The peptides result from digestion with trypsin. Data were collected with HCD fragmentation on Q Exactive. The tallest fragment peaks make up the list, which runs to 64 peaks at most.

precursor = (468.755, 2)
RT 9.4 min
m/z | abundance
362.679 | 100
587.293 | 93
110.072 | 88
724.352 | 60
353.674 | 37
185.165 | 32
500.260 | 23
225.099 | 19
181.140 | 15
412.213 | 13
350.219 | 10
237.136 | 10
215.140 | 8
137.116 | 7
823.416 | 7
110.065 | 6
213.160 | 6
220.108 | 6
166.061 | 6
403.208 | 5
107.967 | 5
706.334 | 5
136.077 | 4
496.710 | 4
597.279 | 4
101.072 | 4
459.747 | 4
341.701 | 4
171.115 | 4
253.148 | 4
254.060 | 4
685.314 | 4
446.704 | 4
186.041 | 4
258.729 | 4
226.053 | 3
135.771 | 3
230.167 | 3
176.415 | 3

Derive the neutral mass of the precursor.
935.495 Da, i.e. (m/z − 1.00728) × 2.

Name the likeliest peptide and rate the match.
1) IVHSSMTR[Label:13C(6)]	confident

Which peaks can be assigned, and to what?
- 110.072: imm. H
- 181.140: y1
- 185.165: a2
- 213.160: b2
- 225.099: int(HS)
- 237.136: int(VH)
- 350.219: b3
- 353.674: y6-H2O^2
- 362.679: y6^2
- 403.208: y7-H2O^2
- 412.213: y7^2
- 459.747: p-H2O^2
- 500.260: y4
- 587.293: y5
- 724.352: y6
- 823.416: y7

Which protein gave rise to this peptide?
Serine/threonine-protein phosphatase PGAM5, mitochondrial (PGAM5, Q96HS1), residues 145 to 152.